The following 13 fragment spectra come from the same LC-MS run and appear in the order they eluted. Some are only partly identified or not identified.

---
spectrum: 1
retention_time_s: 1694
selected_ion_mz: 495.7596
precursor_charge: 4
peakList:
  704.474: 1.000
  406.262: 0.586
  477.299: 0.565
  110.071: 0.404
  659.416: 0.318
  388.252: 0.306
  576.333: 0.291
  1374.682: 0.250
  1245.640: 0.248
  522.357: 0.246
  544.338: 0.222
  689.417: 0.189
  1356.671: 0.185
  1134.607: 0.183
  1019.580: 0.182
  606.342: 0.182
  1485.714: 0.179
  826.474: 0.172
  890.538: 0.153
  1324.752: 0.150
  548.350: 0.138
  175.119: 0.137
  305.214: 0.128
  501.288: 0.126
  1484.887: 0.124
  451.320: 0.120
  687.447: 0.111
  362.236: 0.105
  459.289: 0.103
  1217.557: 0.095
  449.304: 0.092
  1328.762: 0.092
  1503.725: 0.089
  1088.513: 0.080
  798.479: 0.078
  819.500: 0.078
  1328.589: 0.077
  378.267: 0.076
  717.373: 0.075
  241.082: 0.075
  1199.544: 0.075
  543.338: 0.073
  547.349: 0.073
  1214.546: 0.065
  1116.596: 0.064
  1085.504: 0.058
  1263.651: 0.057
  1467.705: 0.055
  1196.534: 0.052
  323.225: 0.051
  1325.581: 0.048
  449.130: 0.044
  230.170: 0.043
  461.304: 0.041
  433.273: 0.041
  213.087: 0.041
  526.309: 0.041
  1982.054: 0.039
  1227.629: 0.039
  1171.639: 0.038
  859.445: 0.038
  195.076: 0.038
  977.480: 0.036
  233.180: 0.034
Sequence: [TMTpro]-TAEE[Dehydrated]EDEADPK[TMTpro]R (75%) or [TMTpro]-TAEEE[Dehydrated]DEADPK[TMTpro]R (5%)
Localization is not certain.
Peak assignments for the leading candidate: y(3) 704.474 | b(1) 406.262 | b(2) 477.299 | y(9) 1374.682 | y(8)-H2O 1245.640 | y(9)-H2O 1356.671 | y(7) 1134.607 | y(6) 1019.580 | b(3) 606.342 | y(10)-H2O 1485.714 | y(5) 890.538 | y(1) 175.119 | intact tag 305.214 | y(6)-H2O++ 501.288 | y(3)-NH3 687.447 | b(2)-H2O 459.289 | a(2) 449.304 | y(10) 1503.725 | y(4) 819.500 | a(1) 378.267 | b(4) 717.373 | int(EE[Dehydrated]) 241.082 | y(7)-H2O 1116.596 | y(8) 1263.651 | int(DP) 213.087

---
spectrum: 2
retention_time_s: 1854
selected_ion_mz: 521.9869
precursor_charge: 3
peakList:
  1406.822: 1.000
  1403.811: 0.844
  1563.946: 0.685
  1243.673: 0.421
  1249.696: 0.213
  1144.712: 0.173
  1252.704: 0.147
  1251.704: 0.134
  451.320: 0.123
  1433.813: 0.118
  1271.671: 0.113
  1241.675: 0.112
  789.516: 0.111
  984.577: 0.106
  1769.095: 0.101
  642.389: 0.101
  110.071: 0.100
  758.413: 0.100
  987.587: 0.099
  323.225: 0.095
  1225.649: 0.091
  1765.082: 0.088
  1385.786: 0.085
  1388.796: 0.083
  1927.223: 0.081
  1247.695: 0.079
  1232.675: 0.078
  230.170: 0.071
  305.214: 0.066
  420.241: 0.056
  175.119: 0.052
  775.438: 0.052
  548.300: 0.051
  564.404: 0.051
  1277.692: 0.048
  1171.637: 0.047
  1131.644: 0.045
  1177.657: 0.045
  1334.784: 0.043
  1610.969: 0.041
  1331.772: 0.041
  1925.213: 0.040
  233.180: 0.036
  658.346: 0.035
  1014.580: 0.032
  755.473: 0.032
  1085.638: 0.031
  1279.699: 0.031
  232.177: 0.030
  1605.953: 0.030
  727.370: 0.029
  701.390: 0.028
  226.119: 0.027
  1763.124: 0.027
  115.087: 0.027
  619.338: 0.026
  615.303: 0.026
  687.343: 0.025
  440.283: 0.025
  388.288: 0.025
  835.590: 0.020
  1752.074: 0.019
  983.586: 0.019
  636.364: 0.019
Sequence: [TMTpro]-N[Deamidated]GAARPQIK[TMTpro] (90%)
Molecular formula: C56[13C]14H120N16[15N]4O19
Peak assignments: p 1563.946 | y(8) 1144.712 | y(1) 451.320 | y(4) 789.516 | b(5)-NH3 758.413 | intact tag 305.214 | b(1) 420.241 | b(5) 775.438 | b(3) 548.300 | y(2) 564.404 | b(4) 619.338

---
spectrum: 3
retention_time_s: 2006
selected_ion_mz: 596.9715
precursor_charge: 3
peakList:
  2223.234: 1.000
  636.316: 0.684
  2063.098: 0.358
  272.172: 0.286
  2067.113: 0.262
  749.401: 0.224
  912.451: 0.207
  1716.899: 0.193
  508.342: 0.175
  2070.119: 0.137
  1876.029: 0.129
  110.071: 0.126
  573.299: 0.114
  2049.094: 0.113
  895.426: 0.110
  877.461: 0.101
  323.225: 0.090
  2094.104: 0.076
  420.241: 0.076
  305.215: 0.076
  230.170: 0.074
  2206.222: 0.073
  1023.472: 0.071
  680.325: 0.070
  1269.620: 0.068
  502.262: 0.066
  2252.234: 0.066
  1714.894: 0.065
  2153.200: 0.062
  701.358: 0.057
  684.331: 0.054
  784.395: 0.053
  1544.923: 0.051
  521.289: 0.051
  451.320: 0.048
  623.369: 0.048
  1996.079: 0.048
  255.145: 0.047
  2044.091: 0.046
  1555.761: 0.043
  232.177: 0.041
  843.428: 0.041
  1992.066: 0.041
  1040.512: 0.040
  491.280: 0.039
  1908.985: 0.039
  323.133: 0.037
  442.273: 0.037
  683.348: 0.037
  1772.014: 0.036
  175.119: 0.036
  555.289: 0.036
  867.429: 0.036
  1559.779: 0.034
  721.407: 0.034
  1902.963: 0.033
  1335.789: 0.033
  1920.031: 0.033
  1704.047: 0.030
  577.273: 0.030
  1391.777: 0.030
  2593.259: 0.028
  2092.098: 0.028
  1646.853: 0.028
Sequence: [TMTpro]-DTDLQQT[Dehydrated]QATEPR (90%)
Molecular formula: C68[13C]7H122N20[15N]2O28
Peak assignments: b(3) 636.316 | y(2) 272.172 | b(4) 749.401 | y(8) 912.451 | y(5) 573.299 | y(8)-NH3 895.426 | b(5) 877.461 | b(1) 420.241 | intact tag 305.215 | y(4) 502.262 | y(6) 701.358 | y(6)-NH3 684.331 | y(7) 784.395 | b(2) 521.289 | y(2)-NH3 255.145 | y(9) 1040.512 | y(6)-H2O 683.348 | y(1) 175.119 | y(5)-H2O 555.289 | a(4) 721.407

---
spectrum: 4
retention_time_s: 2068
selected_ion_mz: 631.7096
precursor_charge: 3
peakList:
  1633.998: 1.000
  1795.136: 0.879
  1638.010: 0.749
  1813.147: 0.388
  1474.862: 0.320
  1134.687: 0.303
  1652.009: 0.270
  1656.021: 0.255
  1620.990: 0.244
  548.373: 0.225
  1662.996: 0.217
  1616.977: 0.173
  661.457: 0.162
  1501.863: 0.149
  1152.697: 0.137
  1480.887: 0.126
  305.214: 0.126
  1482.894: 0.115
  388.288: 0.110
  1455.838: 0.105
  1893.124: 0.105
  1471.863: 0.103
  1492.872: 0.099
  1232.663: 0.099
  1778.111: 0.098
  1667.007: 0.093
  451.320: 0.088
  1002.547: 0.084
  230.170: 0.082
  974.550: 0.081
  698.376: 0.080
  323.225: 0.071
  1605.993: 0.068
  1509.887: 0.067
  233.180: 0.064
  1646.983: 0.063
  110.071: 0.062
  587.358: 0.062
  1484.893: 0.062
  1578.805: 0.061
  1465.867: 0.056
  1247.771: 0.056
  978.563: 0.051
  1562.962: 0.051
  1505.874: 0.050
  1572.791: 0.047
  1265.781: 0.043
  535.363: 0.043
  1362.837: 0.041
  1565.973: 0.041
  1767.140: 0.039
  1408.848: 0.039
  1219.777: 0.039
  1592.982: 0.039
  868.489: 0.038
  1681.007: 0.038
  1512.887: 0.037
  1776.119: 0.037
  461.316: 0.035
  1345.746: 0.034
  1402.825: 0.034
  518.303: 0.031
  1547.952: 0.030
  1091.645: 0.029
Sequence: [TMTpro]-RGS[Phospho]K[TMTpro]DLPK[TMTpro] (85%)
Molecular formula: C62[13C]21H145N16[15N]6O24P
Peak assignments: b(5)-H3PO4 1134.687 | y(2) 548.373 | y(3) 661.457 | intact tag 305.214 | p 1893.124 | b(5) 1232.663 | y(1) 451.320 | b(3)-H3PO4 587.358 | b(6)-H3PO4 1247.771 | b(1) 461.316 | b(6) 1345.746

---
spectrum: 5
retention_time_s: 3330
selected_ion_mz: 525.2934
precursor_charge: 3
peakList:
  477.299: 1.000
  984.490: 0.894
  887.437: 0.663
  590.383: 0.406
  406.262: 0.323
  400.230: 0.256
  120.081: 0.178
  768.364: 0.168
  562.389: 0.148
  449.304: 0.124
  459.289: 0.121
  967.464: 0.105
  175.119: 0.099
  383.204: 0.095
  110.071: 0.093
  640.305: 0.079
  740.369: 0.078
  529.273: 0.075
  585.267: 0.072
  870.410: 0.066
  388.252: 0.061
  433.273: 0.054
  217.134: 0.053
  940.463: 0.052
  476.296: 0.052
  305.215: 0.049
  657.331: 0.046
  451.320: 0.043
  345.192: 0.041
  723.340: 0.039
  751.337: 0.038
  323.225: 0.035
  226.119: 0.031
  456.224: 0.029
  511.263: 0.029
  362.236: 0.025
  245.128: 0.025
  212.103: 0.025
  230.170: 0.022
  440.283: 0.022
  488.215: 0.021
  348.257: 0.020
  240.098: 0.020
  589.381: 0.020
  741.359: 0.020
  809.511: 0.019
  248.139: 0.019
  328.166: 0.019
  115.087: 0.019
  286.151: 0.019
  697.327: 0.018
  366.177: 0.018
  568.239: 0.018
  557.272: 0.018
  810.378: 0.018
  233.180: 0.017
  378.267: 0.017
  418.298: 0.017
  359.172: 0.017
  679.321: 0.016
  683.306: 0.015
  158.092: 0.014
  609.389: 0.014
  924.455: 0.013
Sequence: [TMTpro]-TAIPFT[Dehydrated]QEPQR (90%)
Molecular formula: C65[13C]7H113N17[15N]2O20
Peak assignments: b(2) 477.299 | y(8) 984.490 | y(7) 887.437 | b(3) 590.383 | b(1) 406.262 | y(3) 400.230 | immonium F 120.081 | a(3) 562.389 | a(2) 449.304 | b(2)-H2O 459.289 | y(8)-NH3 967.464 | y(1) 175.119 | y(3)-NH3 383.204 | y(5)-NH3 640.305 | y(6) 740.369 | y(4) 529.273 | int(PFT[Dehydrated]QE) 585.267 | y(7)-NH3 870.410 | int(PF-CO) 217.134 | intact tag 305.215 | y(5) 657.331 | y(6)-NH3 723.340 | int(PQ) 226.119 | int(PFT[Dehydrated]Q) 456.224 | y(4)-H2O 511.263 | int(PF) 245.128 | int(T[Dehydrated]Q) 212.103 | int(FT[Dehydrated]QE) 488.215 | int(PFT[Dehydrated]) 328.166 | y(2)-NH3 286.151 | a(1) 378.267 | int(FT[Dehydrated]Q) 359.172 | y(1)-NH3 158.092

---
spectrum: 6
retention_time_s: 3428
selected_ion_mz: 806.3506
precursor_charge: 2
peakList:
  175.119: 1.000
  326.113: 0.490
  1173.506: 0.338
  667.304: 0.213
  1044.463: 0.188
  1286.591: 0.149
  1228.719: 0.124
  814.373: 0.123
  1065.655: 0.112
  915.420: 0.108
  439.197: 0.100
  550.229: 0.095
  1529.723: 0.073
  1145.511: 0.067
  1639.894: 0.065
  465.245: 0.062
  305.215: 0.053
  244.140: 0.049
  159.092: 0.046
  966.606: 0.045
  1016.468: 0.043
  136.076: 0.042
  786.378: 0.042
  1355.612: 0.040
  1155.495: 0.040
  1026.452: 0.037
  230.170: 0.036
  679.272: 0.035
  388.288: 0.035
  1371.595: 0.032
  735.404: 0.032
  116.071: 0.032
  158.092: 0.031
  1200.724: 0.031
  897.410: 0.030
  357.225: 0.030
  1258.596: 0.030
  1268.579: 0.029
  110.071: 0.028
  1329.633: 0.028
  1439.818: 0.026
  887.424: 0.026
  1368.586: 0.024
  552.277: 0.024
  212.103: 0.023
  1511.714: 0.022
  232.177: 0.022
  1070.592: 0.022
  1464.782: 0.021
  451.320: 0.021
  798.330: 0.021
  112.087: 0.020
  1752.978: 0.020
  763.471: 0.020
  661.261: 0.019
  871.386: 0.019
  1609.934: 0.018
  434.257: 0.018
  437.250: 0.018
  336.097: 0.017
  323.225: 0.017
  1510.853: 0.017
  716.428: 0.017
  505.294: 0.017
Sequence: [TMTpro]-C[Carbamidomethyl]SDFTEEIC[Trioxidation]R (90%)
Molecular formula: C58[13C]7H103N15[15N]2O26S2
Peak assignments: y(1) 175.119 | y(2) 326.113 | b(7) 1173.506 | b(3) 667.304 | b(6) 1044.463 | b(8) 1286.591 | b(4) 814.373 | b(5) 915.420 | y(3) 439.197 | y(4)-H2O 550.229 | a(7) 1145.511 | b(1) 465.245 | intact tag 305.215 | a(6) 1016.468 | a(4) 786.378 | b(7)-H2O 1155.495 | b(6)-H2O 1026.452 | y(5)-H2O 679.272 | y(1)-NH3 158.092 | b(5)-H2O 897.410 | a(8) 1258.596 | b(8)-H2O 1268.579 | a(5) 887.424 | b(2) 552.277 | y(6) 798.330 | immonium R-NH3 112.087 | a(1) 437.250

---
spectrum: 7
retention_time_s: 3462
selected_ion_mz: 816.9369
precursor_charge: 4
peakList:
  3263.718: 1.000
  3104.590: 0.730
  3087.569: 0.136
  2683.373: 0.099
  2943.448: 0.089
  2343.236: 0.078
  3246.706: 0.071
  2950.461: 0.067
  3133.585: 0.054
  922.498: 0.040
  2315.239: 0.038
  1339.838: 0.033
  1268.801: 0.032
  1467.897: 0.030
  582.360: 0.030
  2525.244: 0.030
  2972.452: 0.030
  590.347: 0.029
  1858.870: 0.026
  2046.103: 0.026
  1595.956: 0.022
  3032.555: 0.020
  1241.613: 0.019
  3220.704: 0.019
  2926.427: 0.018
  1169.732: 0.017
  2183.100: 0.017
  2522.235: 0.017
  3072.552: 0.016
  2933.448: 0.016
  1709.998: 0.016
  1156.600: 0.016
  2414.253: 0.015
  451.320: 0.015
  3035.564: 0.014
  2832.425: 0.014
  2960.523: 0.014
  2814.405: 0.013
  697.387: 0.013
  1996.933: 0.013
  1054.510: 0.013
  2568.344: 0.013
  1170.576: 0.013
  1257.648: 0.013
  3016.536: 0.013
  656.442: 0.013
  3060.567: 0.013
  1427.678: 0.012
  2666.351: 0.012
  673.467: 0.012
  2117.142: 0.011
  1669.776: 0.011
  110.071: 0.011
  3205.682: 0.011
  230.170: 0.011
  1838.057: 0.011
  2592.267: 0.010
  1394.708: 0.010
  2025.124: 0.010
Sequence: [TMTpro]-VLRPQVTAVAQQNQGEAPEPQDMK[TMTpro] + a sodium ion in place of a proton (+21.982 Da) (site open) (90%)
Peak assignments: b(22) 2683.373 | b(19) 2343.236 | y(5) 922.498 | a(19) 2315.239 | b(10) 1339.838 | b(9) 1268.801 | b(11) 1467.897 | y(2) 582.360 | b(12) 1595.956 | y(8) 1241.613 | b(8) 1169.732 | b(13) 1709.998 | y(1) 451.320 | b(23) 2814.405 | y(3) 697.387 | y(15) 1996.933 | b(21) 2568.344 | y(7) 1170.576 | b(3)-NH3 656.442 | y(10) 1427.678 | b(22)-NH3 2666.351 | b(3) 673.467 | y(12) 1669.776 | b(14) 1838.057 | y(21) 2592.267

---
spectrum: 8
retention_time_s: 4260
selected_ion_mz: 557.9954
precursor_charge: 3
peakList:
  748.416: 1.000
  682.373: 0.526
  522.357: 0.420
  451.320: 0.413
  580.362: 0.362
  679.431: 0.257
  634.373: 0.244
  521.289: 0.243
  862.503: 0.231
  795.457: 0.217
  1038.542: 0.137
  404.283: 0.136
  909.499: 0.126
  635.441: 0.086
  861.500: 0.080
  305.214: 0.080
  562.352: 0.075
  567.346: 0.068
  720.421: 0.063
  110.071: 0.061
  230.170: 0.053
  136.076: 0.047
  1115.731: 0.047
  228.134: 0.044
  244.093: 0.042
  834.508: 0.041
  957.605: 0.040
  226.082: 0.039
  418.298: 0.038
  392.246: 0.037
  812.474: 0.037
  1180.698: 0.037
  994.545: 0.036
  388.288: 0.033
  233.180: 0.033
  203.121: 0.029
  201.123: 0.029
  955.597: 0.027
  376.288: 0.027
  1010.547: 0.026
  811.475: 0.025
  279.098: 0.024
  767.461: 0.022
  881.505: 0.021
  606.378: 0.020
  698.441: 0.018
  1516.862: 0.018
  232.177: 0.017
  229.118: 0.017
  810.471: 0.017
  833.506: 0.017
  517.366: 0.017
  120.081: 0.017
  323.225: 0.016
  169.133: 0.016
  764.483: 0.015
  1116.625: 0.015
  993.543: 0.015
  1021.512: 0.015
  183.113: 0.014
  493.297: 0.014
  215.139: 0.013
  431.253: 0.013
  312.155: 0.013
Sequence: [TMTpro]-SELNLMVEK[TMTpro] via the M+1 peak (99%)
Molecular formula: C61[13C]14H129N13[15N]4O22S
Peak assignments: b(4) 748.416 | y(1) 451.320 | y(2) 580.362 | y(3) 679.431 | b(3) 634.373 | b(2) 521.289 | b(5) iso1 862.503 | b(5) 861.500 | intact tag 305.214 | y(2)-H2O 562.352 | a(4) 720.421 | int(LN) 228.134 | a(5) iso1 834.508 | b(1) 392.246 | int(VE-CO) 201.123 | y(4) iso1 811.475 | a(3) 606.378 | int(VE) 229.118 | y(4) 810.471 | a(5) 833.506 | a(2) 493.297

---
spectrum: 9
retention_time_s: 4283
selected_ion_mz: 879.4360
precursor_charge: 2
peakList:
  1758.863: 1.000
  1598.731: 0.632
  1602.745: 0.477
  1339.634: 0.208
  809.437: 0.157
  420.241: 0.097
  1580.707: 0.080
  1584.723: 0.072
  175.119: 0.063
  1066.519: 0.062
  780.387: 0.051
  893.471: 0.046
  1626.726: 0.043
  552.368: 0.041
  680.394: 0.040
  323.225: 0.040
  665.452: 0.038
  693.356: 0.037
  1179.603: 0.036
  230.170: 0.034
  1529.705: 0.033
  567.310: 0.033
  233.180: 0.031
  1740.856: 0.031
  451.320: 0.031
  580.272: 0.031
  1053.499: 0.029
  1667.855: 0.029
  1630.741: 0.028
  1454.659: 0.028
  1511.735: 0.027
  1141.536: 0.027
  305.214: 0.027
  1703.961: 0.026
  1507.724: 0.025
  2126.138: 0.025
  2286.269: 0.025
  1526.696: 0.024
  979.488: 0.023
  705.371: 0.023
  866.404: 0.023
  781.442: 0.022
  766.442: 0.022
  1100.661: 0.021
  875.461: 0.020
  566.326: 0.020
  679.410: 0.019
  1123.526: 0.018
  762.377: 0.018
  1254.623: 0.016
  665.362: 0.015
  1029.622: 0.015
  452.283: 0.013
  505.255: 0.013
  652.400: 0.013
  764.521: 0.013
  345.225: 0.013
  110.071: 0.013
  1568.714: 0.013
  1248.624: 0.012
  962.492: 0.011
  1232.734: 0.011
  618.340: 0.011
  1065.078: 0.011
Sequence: [TMTpro]-DC[Carbamidomethyl]LSLC[Carbamidomethyl]SLC[Carbamidomethyl]AVR (90%)
Molecular formula: C65[13C]7H125N19[15N]2O23S3
Peak assignments: b(1) 420.241 | y(1) 175.119 | b(4) 780.387 | b(5) 893.471 | b(3) 693.356 | b(2) 580.272 | b(6) 1053.499 | intact tag 305.214 | y(6) 705.371 | b(5)-H2O 875.461 | b(4)-H2O 762.377 | a(3) 665.362 | y(4) 505.255 | y(3) 345.225 | y(5) 618.340

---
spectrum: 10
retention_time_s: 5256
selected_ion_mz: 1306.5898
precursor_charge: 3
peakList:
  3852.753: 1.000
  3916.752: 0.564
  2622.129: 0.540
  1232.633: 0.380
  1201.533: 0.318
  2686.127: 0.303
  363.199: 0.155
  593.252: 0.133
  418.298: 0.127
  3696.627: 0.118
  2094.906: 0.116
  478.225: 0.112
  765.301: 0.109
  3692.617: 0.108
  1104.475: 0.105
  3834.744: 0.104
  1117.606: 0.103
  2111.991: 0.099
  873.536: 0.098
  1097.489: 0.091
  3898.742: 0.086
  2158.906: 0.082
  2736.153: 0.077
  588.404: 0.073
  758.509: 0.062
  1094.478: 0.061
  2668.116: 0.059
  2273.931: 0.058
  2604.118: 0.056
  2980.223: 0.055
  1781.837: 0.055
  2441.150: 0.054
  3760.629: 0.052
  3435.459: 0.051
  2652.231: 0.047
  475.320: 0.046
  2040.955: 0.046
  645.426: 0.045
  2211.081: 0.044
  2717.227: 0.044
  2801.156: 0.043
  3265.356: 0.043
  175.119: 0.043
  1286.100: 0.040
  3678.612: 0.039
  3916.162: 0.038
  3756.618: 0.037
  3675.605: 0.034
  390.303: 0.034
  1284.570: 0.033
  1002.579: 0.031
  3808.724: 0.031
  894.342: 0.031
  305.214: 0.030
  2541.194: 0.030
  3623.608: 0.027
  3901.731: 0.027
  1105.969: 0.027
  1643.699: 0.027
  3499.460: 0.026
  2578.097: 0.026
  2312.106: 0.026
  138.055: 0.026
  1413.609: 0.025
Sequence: [TMTpro]-LGLGIDEDDPTVDDTSAAVTEEM[Oxidation]PPLEGDDDTSR and a sodium ion in place of a proton (+21.982 Da), position not fixed by the fragments (90%)
Peak assignments: y(25)-CH4SO 2622.129 | b(9) 1232.633 | y(11) 1201.533 | y(25) 2686.127 | y(3) 363.199 | y(5) 593.252 | b(1) 418.298 | y(4) 478.225 | y(7) 765.301 | y(10) 1104.475 | b(8) 1117.606 | b(18) 2111.991 | b(6) 873.536 | b(3) 588.404 | b(5) 758.509 | y(25)-H2O 2668.116 | y(21) 2273.931 | b(14) 1781.837 | b(21) 2441.150 | b(2) 475.320 | b(17) 2040.955 | b(4) 645.426 | b(23) 2717.227 | y(26) 2801.156 | y(1) 175.119 | a(1) 390.303 | y(12)-CH4SO 1284.570 | b(7) 1002.579 | y(8) 894.342 | intact tag 305.214 | y(15)-CH4SO 1643.699 | b(20) 2312.106 | y(13)-CH4SO 1413.609

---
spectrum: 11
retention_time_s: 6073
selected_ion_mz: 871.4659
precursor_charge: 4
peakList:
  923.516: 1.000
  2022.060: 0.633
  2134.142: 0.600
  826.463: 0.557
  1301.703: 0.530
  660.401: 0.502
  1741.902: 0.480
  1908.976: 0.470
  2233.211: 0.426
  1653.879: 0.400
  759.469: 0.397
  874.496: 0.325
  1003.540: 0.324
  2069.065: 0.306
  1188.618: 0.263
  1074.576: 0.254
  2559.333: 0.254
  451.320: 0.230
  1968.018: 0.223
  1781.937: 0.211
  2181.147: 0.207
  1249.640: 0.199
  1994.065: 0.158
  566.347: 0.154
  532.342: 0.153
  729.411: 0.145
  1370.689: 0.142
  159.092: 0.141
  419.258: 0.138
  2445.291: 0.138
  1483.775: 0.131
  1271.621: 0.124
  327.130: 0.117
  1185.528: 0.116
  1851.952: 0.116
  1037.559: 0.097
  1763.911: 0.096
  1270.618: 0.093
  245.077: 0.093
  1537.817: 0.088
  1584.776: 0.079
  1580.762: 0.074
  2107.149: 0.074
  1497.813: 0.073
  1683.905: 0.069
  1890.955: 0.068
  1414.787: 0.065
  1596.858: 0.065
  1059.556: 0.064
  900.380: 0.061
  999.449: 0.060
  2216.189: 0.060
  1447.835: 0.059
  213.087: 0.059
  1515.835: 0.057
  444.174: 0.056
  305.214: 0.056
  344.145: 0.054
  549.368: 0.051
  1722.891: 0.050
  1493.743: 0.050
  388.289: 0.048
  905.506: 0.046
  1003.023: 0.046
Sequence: [TMTpro]-NIQVDEANLLTWQGLIVPDNPPYDK[TMTpro] and a sodium ion in place of a proton (+21.982 Da), position not fixed by the fragments (90%)
Peak assignments: y(5) 923.516 | y(4) 826.463 | b(9) 1301.703 | b(3) 660.401 | y(12) 1653.879 | b(4) 759.469 | b(5) 874.496 | b(6) 1003.540 | y(15) 2069.065 | b(8) 1188.618 | b(7) 1074.576 | y(1) 451.320 | y(14) 1968.018 | y(13) 1781.937 | y(2) 566.347 | b(2) 532.342 | y(3) 729.411 | y(9) 1370.689 | immonium W 159.092 | b(1) 419.258 | y(10) 1483.775 | y(8) 1271.621 | y(6) 1037.559 | int(DE) 245.077 | b(11)-H2O 1497.813 | b(12)-H2O 1683.905 | b(10) 1414.787 | y(11) 1596.858 | b(11) 1515.835 | intact tag 305.214 | int(VDE) 344.145 | y(5)-H2O 905.506

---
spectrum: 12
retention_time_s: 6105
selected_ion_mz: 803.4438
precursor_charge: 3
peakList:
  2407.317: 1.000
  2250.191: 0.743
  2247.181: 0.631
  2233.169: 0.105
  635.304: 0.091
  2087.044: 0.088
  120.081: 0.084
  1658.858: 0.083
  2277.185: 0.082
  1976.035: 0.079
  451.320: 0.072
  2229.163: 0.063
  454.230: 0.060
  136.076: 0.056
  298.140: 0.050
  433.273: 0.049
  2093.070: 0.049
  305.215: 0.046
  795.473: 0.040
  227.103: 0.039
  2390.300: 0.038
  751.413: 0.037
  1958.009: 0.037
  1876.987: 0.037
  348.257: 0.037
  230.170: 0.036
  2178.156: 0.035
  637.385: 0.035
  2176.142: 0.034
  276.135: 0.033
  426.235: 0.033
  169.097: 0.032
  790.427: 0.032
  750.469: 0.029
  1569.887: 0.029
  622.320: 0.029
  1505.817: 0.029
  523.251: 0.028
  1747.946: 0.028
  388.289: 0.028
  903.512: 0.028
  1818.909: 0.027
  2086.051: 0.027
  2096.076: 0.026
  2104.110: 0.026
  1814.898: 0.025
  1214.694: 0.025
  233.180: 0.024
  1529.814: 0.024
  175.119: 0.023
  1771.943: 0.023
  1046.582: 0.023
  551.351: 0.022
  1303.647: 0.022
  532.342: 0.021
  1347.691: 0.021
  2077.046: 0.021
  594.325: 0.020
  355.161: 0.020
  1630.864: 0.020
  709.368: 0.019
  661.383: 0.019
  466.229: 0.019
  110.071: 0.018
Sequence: no peptide assigned

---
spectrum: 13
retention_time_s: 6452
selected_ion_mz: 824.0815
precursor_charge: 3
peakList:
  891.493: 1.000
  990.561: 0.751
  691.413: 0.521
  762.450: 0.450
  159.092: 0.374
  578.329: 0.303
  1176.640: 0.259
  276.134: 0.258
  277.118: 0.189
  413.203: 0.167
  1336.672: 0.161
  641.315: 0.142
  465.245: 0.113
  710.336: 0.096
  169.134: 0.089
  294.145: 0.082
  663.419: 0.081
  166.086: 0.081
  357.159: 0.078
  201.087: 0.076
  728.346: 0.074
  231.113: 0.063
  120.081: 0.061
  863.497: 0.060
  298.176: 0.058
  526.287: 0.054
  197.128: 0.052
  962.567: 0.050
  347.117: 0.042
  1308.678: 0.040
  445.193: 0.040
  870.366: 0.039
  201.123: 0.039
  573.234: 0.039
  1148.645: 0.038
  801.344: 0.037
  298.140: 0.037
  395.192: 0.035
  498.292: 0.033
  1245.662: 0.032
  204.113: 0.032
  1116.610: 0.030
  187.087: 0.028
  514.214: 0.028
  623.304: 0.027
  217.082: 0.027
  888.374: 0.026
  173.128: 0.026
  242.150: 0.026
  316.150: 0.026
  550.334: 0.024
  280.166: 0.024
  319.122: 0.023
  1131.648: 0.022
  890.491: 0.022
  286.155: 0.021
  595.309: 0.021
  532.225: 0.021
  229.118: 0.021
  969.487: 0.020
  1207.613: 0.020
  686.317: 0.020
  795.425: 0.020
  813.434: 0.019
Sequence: [TMTpro]-C[Carbamidomethyl]LIAEVWC[Carbamidomethyl]PVTDLDSIQF (99%)
Molecular formula: C105[13C]7H173N23[15N]2O33S2
Peak assignments: b(5) 891.493 | b(6) 990.561 | b(3) 691.413 | b(4) 762.450 | immonium W 159.092 | b(2) 578.329 | b(7) 1176.640 | y(2)-H2O 276.134 | y(2)-NH3 277.118 | int(PVTD) 413.203 | b(8) 1336.672 | int(PVTDLD) 641.315 | b(1) 465.245 | int(PV-CO) 169.134 | y(2) 294.145 | a(3) 663.419 | y(1) 166.086 | int(C[Carbamidomethyl]PV) 357.159 | int(AE) 201.087 | immonium F 120.081 | a(5) 863.497 | int(PVT) 298.176 | int(PVTDL) 526.287 | int(PV) 197.128 | a(6) 962.567 | int(WC[Carbamidomethyl]) 347.117 | a(8) 1308.678 | int(TDLD) 445.193 | int(VT) 201.123 | a(7) 1148.645 | int(VTD-H2O) 298.140 | int(TD) 217.082 | int(VT-CO) 173.128 | int(IQ) 242.150 | int(VTD) 316.150 | a(2) 550.334 | int(PVT-H2O) 280.166 | int(WC[Carbamidomethyl]-CO) 319.122 | int(VW) 286.155 | int(EV) 229.118

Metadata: Derived from Rattus norvegicus. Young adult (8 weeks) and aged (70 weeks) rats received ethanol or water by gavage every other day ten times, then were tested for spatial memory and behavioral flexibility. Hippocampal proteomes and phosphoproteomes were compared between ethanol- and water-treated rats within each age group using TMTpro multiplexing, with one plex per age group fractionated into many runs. Conditions of this sample: material: hippocampus; time: aged (70 weeks old at start); tmt mix: ethanol gavage and water gavage rats; fraction: 4. Proteins were digested with trypsin. Data acquired on Q Exactive HF.